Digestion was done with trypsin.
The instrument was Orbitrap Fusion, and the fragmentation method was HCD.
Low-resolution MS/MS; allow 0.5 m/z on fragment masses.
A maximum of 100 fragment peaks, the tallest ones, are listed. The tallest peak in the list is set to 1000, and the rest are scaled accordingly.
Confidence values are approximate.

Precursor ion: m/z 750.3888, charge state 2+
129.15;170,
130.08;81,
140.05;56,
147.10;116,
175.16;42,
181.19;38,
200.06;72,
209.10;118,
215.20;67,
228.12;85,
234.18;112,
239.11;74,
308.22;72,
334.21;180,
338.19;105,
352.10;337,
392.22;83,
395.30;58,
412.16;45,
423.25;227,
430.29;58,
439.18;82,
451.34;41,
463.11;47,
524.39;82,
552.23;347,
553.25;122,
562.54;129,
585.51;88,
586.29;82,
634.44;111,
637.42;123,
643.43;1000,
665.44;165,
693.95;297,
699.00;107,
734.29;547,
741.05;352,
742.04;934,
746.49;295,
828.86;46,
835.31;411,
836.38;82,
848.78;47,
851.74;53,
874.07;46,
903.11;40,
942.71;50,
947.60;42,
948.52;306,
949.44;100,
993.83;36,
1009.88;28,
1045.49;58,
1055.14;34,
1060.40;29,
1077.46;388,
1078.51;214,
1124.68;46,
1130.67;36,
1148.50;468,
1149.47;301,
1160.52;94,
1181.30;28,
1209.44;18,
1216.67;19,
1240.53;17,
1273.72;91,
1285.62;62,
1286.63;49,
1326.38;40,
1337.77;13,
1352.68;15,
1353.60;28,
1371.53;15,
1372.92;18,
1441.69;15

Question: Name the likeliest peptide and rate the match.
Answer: ITHAELTPSSASASK
Match probability: 0.99

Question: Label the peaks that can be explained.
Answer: y1+ 147.10; y2+ 234.18; y4+ 392.22; y5+ 463.11; y8+ 734.29; y9+ 835.31; y10+ 948.52; y11+ 1077.46; y12+ 1148.50; y13+ 1285.62; y13++ 643.43; y14++ 693.95; b2+ 215.20; b3+ 352.10; b4+ 423.25; b5+ 552.23; b6+ 665.44; b14+ 1353.60; y1-H2O+ 129.15; y11-NH3+ 1060.40; y12-H2O+ 1130.67; b3-H2O+ 334.21; a4+ 395.30; a5+ 524.39; y7+ or a6+ 637.42; precursor-H2O++ 741.05; b5+ 13C 553.25; y9+ 13C 836.38; y10+ 13C 949.44; y11+ 13C 1078.51; y12+ 13C 1149.47; y13+ 13C 1286.63

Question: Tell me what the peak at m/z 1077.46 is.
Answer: m/z 1077.46, ion y11+, the last 11 residues (ELTPSSASASK), charge 1+.